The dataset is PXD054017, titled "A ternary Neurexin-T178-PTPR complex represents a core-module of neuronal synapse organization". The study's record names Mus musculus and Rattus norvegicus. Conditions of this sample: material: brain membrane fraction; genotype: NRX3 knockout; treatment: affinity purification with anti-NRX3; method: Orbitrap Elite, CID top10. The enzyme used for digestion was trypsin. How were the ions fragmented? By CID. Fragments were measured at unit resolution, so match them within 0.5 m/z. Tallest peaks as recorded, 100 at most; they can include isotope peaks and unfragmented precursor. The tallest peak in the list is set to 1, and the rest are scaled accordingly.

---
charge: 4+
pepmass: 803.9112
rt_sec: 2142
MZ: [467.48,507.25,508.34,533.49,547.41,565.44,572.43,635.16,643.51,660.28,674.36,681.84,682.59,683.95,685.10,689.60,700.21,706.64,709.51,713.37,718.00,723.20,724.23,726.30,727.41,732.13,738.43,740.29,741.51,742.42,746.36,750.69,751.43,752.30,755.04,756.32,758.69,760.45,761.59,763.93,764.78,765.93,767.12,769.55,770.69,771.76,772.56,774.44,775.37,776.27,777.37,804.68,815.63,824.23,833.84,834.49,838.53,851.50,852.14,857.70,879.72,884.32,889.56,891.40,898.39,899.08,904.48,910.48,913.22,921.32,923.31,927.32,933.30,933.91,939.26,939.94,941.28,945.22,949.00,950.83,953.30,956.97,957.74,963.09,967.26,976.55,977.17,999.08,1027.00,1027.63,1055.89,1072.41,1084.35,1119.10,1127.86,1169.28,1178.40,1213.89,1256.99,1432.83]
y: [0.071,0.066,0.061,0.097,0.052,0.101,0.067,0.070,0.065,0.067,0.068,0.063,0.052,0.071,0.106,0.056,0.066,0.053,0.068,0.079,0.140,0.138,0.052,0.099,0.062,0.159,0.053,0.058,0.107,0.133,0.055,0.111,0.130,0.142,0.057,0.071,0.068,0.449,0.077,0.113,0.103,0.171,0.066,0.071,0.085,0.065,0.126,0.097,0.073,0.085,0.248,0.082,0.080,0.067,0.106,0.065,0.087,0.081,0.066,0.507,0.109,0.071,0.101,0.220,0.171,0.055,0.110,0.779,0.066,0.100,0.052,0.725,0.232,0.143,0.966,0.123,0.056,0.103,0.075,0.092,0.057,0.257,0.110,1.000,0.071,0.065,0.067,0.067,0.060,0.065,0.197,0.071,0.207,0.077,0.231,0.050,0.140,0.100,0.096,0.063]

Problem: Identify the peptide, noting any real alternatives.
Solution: VGGLASGTGSATSGGTVGEQSRPGAQEQLATKPR (confidence 99%)

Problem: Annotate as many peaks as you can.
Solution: 572.43 = y5, 927.32 = y17++, 976.55 = y18++, 1027.00 = y19++, 1055.89 = y20++, 1084.35 = y21++, 723.20 = y21+++, 1127.86 = y22++, 752.30 = y22+++, 1178.40 = y23++, 1213.89 = y24++, 1256.99 = y25++, 857.70 = y26+++, 891.40 = y27+++, 910.48 = y28+++, 939.26 = y29+++, 963.09 = y30+++, 643.51 = b8

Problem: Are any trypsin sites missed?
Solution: No missed sites.

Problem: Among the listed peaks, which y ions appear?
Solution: y5, y17, y18, y19, y20, y21, y22, y23, y24, y25, y26, y27, y28, y29 and y30.